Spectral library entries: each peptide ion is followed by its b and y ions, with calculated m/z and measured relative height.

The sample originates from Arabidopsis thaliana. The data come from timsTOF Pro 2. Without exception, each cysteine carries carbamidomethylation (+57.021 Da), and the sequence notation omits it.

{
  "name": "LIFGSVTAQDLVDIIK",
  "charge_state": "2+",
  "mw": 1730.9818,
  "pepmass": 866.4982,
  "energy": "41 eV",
  "peaks": [[1358.753,9,"y13"],[1301.731,44,"y12"],[1214.699,77,"y11"],[1115.631,74,"y10"],[1014.583,63,"y9"],[943.546,78,"y8"],[815.487,68,"y7"],[718.413,56,"b7"],[700.460,96,"y6"],[617.366,81,"b6"],[488.308,94,"y4"],[374.244,71,"b3"],[260.197,83,"y2"],[227.175,100,"b2"]]
}

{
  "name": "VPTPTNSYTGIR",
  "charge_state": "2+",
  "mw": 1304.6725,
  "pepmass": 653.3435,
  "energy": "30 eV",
  "peaks": [[1109.559,66,"y10"],[1008.511,75,"y9"],[911.458,51,"y8"],[810.410,43,"y7"],[696.367,73,"y6"],[496.277,26,"b5"],[446.272,27,"y4"],[298.176,100,"b3"]]
}

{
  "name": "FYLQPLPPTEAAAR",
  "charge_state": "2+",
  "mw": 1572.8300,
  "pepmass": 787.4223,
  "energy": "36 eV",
  "peaks": [[1150.621,76,"y11"],[1022.563,98,"y10"],[925.510,45,"y9"],[812.426,64,"y8"],[762.419,100,"b6"],[715.373,78,"y7"],[552.282,57,"b4"],[424.223,87,"b3"],[388.230,86,"y4"],[311.139,81,"b2"]]
}